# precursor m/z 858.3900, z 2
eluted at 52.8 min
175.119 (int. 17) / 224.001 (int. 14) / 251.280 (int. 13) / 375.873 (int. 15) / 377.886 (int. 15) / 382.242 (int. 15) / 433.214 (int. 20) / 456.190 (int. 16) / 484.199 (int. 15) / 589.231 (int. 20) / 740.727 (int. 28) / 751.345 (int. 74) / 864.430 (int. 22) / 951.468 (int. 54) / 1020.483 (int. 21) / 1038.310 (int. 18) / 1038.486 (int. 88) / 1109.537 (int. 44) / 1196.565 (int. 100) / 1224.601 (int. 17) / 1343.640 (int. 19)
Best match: GGSGGGFSASSLGGGFGGGSR
Confidence: good, 90%
Other possibilities: none
PTMs: none
Formula: C70H106N24O27
Monoisotopic mass: 1714.7659 Da
Mass error: -0.3 ppm
Share of listed intensity explained: 74%
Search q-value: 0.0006
Protein match: Keratin, type I cytoskeletal 9 (KRT9, P35527)
Position in protein: 75-95
Neutral mass: 1714.765 Da
Peptide ends: one end was not made by the enzyme
Residues whose order the peaks leave open: G1-G6, G13-F16, G17-S20
Peak identities: 175.119 -> y1, 433.214 -> y5, 751.345 -> y9, 864.430 -> y10, 951.468 -> y11, 1038.486 -> y12, 1109.537 -> y13, 1196.565 -> y14, 1343.640 -> y15, 1020.483 -> y12-H2O, 589.231 -> b8-H2O

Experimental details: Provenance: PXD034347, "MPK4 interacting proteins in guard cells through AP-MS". Species: Arabidopsis thaliana. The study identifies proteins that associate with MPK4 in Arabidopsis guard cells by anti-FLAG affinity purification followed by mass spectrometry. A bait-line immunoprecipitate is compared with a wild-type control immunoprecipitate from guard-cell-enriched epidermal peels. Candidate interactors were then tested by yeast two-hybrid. Recorded for this sample: treatment: bait: anti-FLAG immunoprecipitation; extract: anti-FLAG immunoprecipitate. The proteins underwent trypsin digestion. Fragmentation: HCD; instrument: Q Exactive.